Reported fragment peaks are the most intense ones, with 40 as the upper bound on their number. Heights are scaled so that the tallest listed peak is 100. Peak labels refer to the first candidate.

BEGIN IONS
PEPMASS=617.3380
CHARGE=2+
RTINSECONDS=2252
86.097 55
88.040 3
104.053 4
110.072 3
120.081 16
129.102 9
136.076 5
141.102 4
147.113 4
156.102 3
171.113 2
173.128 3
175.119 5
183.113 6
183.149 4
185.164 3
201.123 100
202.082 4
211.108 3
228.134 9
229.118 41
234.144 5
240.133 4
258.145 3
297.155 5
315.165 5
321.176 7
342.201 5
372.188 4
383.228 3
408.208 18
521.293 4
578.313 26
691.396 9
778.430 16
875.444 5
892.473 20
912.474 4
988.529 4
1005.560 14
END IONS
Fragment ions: 147.113: y1 | 234.144: y2 | 321.176: y3 | 408.208: y4 | 521.293: y5 | 578.313: y6 | 691.396: y7 | 778.430: y8 | 892.473: y9 | 1005.560: y10 | 229.118: b2 | 342.201: b3 | 129.102: y1-18 | 875.444: y9-17 | 988.529: y10-17 | 211.108: b2-18 | 88.040: a1 | 201.123: a2 | 171.113: int(IG) | 202.082: int(NS) | 228.134: int(LN) | 240.133: int(SIG-18) | 258.145: int(SIG) | 297.155: int(LNS-18) | 315.165: int(LNS) | 372.188: int(NSIG) | 86.097: L/I immonium
What it could be: {"DILNSIGISSSK": "very high, 99%"}
Modifications: none
Formula: C52H92N14O20
Monoisotopic mass: 1232.6612 Da
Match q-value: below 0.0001
Order not fixed by the main ion series: D1-I2

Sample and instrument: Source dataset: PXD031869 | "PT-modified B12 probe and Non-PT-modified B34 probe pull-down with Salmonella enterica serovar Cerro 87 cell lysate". Sampled organism(s): Salmonella enterica subsp. enterica serovar Cerro. Streptavidin bead pull-down with biotinylated DNA probes, SDS-PAGE, in-gel trypsin digestion, Strata X desalting, nano-LC C18 (44 min gradient), Q Exactive HCD MS/MS, Mascot search. The sample: strain: Cerro 87; material: cell lysate pull-down; medium: LB; treatment: PT-modified DNA probe B12 pull-down. The peptides result from digestion with trypsin. Mass spectrometer used: Q Exactive.